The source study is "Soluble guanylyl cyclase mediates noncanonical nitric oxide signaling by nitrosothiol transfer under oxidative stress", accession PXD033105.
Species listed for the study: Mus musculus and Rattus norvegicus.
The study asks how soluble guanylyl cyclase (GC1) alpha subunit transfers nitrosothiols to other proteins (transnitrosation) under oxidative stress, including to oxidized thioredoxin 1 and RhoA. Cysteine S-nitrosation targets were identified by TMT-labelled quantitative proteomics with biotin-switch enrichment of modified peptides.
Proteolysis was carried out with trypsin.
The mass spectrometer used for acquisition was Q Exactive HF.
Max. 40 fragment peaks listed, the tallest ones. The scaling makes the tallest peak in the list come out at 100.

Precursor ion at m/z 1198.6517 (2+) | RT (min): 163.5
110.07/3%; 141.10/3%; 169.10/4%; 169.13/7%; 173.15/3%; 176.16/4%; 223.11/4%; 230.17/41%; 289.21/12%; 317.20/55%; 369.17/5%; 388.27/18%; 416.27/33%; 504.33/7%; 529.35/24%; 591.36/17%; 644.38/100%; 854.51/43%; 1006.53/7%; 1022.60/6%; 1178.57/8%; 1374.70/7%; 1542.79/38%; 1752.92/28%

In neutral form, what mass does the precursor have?
That works out to 2395.289 Da: (m/z − 1.00728) × 2.

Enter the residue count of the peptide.
It contains 20 residues.

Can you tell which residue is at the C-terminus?
Lysine, K.

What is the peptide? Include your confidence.
[+229.1629]-SVIDPIPAPVGDSNVDSGAK[+229.1629] (0.99)

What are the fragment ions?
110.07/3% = unassigned; 141.10/3% = int PA-CO; 169.10/4% = int PA; 169.13/7% = unassigned; 173.15/3% = unassigned; 176.16/4% = unassigned; 223.11/4% = unassigned; 230.17/41% = whole tag; 289.21/12% = a1; 317.20/55% = b1; 369.17/5% = int PVGD; 388.27/18% = a2; 416.27/33% = b2; 504.33/7% = y3; 529.35/24% = b3; 591.36/17% = y4; 644.38/100% = b4; 854.51/43% = b6; 1006.53/7% = y8; 1022.60/6% = b8; 1178.57/8% = y10; 1374.70/7% = y12; 1542.79/38% = y14; 1752.92/28% = y16

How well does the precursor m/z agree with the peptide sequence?
Calculated m/z: 1198.6573; error: -4.7 ppm.

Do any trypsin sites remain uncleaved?
No site was missed.

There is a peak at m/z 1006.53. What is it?
The ion y8 accounts for m/z 1006.53: the last 8 residues (SNVDSGAK), charge 1+.